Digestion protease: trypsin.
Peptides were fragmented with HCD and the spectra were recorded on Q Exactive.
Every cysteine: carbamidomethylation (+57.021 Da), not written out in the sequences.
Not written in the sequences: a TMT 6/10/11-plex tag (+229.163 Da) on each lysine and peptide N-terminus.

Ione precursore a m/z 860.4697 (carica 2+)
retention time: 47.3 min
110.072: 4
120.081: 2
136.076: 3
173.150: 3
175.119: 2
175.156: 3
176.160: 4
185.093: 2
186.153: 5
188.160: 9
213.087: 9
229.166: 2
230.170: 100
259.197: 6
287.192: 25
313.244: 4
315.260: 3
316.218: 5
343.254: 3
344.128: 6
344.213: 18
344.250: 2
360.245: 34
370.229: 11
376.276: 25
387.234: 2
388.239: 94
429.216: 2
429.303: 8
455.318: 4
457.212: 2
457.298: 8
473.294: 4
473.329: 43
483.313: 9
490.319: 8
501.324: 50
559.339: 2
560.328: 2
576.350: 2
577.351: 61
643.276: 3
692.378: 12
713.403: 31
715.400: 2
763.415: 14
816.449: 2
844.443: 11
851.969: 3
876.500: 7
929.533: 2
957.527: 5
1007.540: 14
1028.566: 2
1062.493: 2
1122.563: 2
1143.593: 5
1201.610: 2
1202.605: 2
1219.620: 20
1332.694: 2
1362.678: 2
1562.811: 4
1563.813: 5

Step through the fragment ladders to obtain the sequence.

Precursor m/z 860.4697, charge 2+, neutral mass 1718.925 Da.

y series, read from the C-terminus, beginning at water plus a proton (19.018):
y1 376.276: +357.258 = K(+229.16)
y2 490.319: +114.043 = N
y3 577.351: +87.032 = S
y4 692.378: +115.027 = D
y5 763.415: +71.037 = A
y6 876.500: +113.085 = L/I
y7 1007.540: +131.040 = M
y8 1122.563: +115.023 = D
y9 1219.620: +97.057 = P
y10 1332.694: +113.074 = L/I
Last y ion to MH+: 387.24 = tentatively A + S, or G + T, after taking off the terminal +229.16, order unknown

b series, reading in from the N-terminus, initial value a proton (1.007):
b1 287.192: +286.185 = G with the terminal +229.16
b2 388.239: +101.047 = T
b3 501.324: +113.085 = L/I
b5 713.403: +212.079 = tentatively D + P, order unknown
b6 844.443: +131.040 = M
b7 957.527: +113.084 = L/I
b8 1028.566: +71.039 = A
b9 1143.593: +115.027 = D
The whole peptide (MH+ - H2O) lies 558.33 above the last b ion, matching an unresolved gap

Answer: the peptide is GTIPDMIADSNK, with calculated mass 1718.928 Da. Note that the steps do not separate L from I.

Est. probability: 0.99
Annotation: [(230.170, "cleaved tag"), (388.239, "b2"), (577.351, "y3"), (501.324, "b3"), (473.329, "a3"), (360.245, "a2"), (713.403, "b5"), (287.192, "b1"), (376.276, "y1"), (1219.620, "y9"), (1007.540, "y7"), (763.415, "y5"), (692.378, "y4"), (370.229, "b2-H2O"), (844.443, "b6"), (213.087, "int PD"), (483.313, "b3-H2O"), (490.319, "y2"), (876.500, "y6"), (344.128, "int PDM"), (259.197, "a1"), (1143.593, "b9"), (957.527, "b7"), (473.294, "y2-NH3"), (643.276, "int PDMIAD"), (1028.566, "b8"), (559.339, "y3-H2O"), (1202.605, "y9-H2O isotope"), (185.093, "int PD-CO"), (457.212, "int IPDM"), (929.533, "a7"), (1201.610, "y9-H2O"), (560.328, "y3-NH3"), (1122.563, "y8"), (816.449, "a6"), (1332.694, "y10")]